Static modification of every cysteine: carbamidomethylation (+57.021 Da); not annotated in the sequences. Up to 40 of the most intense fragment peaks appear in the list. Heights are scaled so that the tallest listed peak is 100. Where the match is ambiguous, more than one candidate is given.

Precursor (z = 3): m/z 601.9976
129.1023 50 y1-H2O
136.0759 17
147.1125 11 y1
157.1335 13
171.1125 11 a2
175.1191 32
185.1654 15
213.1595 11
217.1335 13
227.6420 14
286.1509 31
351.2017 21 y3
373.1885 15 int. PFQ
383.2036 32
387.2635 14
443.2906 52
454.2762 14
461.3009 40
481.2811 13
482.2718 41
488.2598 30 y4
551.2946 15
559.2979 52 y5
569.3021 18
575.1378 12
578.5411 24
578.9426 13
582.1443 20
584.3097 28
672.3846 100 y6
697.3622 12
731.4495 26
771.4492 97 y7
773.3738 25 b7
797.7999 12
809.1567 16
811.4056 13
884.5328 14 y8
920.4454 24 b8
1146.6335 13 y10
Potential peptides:
* TPFQAIDFLVLAHGFK (99%)
Mods: none
Mass error: -0.5 ppm
Backbone bonds with an ion: 9 of 15
Taxon: Nematostella vectensis

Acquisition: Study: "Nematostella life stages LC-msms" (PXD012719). The sample comes from Nematostella vectensis. The peptides result from digestion with trypsin. Mass spectrometer: Q Exactive. These are deconvoluted peaks, so an ion of higher charge, the precursor included, can appear at its 1+ m/z.